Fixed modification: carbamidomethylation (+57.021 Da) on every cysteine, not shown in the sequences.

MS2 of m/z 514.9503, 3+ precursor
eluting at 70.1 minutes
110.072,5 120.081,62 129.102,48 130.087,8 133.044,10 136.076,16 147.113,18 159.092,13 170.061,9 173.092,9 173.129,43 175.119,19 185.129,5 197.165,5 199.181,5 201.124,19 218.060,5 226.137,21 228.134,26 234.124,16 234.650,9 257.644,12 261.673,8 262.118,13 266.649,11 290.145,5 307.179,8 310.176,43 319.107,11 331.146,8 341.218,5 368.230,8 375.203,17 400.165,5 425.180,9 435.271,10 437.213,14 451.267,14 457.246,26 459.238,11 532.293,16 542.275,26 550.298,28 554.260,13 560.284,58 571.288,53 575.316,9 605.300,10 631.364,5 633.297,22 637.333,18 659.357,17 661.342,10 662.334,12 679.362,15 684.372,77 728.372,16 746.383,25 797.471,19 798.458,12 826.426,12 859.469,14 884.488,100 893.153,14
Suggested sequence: KIGCTVSLLNFYK
How sure: 99%
Modified residues: only the fixed ones
Formula: C71H115N17O19S
Matched intensity: 69%
Bond coverage: 9 of 12
Protein match: Dedicator of cytokinesis protein 4 (DOCK4, Q8N1I0)
Protein positions: 1178-1190
Observed mass: 1541.829 Da
Residues the ladder does not order: K1-C4
Matched peaks:
884.488: y7
684.372: y5
120.081: Imm-F
560.284: b5
571.288: y4
129.102: y1-H2O
173.129: internal-TV-CO
310.176: y2
542.275: b5-H2O
457.246: y3
228.134: internal-LN
746.383: b7
201.124: internal-TV
147.113: y1
659.357: b6
375.203: internal-LNF
136.076: Imm-Y
234.124: internal-NF-CO
532.293: a5
728.372: b7-H2O
859.469: b8
554.260: y4-NH3
262.118: internal-NF
319.107: internal-GCT
459.238: b4
133.044: Imm-C(cam)
425.180: internal-NFY
331.146: internal-IGC
130.087: y1-NH3
631.364: a6
218.060: internal-GC
341.218: internal-LLN

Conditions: The sample material stems from Homo sapiens. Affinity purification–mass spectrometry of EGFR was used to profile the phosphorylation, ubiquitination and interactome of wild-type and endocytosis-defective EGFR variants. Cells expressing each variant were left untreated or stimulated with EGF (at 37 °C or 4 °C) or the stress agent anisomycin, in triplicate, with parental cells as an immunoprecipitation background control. Sample details: material: cells; genotype: EGFR T1041A; treatment: EGF; extract: EGFR immunoprecipitate; method: AP-MS, Q Exactive. enzyme=trypsin. Fragmentation type: HCD.